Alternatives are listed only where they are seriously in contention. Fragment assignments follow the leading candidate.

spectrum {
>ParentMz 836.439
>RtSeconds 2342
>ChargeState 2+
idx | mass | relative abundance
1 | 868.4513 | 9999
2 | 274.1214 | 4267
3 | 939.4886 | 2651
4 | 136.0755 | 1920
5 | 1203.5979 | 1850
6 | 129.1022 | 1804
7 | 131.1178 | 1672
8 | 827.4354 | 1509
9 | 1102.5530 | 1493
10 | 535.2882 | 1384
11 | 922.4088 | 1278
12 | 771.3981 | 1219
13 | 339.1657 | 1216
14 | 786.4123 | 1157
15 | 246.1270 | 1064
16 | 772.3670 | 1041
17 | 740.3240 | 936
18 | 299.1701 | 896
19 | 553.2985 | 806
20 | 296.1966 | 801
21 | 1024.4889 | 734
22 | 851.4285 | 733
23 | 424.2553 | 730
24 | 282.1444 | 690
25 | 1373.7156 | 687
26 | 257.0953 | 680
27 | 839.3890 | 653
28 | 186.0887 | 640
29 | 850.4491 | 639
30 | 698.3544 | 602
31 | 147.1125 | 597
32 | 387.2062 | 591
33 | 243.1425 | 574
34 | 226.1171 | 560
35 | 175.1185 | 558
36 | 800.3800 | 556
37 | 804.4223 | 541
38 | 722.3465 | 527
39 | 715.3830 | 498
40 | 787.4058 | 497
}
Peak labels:
mz,ion
147.1125,y1 +K
771.3981,y8
868.4513,y9 +P
939.4886,y10 +A
1102.5530,y11 +Y
1203.5979,y12 +T
1373.7156,y14 +GL
186.0887,b2 +QG
299.1701,b3 +L
804.4223,b8
129.1022,y1-H2O
851.4285,y9-NH3
282.1444,b3-NH3
339.1657,b4-NH3
553.2985,b6-NH3
715.3830,b7-H2O
786.4123,b8-H2O
827.4354,p-H2O^2+
226.1171,internal PAG
136.0755,imm. Y
Candidate: QGLGLTYAPPAGDVNAK
Probability: 99%
Modifications: none
Calculated monoisotopic mass: 1670.8628 Da
Intensity explained: 61%
Bond coverage: 8 of 16
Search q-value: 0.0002

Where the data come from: Proteins were cut into peptides with trypsin. The data were collected using HCD fragmentation.